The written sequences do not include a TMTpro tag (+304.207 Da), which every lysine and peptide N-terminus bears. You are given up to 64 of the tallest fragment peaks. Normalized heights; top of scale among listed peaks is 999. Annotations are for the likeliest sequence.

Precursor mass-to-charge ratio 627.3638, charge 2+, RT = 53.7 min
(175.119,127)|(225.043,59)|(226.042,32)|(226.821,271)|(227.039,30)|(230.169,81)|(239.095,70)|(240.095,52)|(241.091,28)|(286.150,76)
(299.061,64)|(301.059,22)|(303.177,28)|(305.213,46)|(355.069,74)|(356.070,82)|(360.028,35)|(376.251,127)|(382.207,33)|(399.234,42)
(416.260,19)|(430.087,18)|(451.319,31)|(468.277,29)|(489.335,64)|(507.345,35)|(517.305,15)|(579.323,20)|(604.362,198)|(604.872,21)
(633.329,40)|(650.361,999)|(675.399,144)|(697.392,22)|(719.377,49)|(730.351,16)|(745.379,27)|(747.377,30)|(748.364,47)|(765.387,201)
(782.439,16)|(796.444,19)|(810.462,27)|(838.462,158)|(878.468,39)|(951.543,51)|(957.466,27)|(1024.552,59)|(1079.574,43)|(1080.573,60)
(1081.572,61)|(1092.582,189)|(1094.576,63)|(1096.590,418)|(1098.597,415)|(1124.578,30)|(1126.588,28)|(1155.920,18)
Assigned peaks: 175.119 y1, 286.150 y2-NH3, 303.177 y2, 305.213 cleaved tag, 376.251 b1, 399.234 y3-NH3, 416.260 y3, 489.335 b2, 579.323 y4, 604.362 b3, 633.329 y5-NH3, 650.361 y5, 675.399 b4, 748.364 y6-NH3, 765.387 y6, 810.462 a5, 838.462 b5, 878.468 y7, 951.543 b6
Sequences that fit: {"ALN(+0.98)AYLQR": "almost certain, 99%"}
Modifications: deamidation on N3
Elemental formula: C50[13C]7H93N13[15N]2O16
Calculated mass: 1252.7100 Da
Precursor error: +2.4 ppm
Matched intensity: 48%
Residues whose order the peaks leave open: none

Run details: Digestion: trypsin. Spectrometer: Orbitrap Fusion Lumos.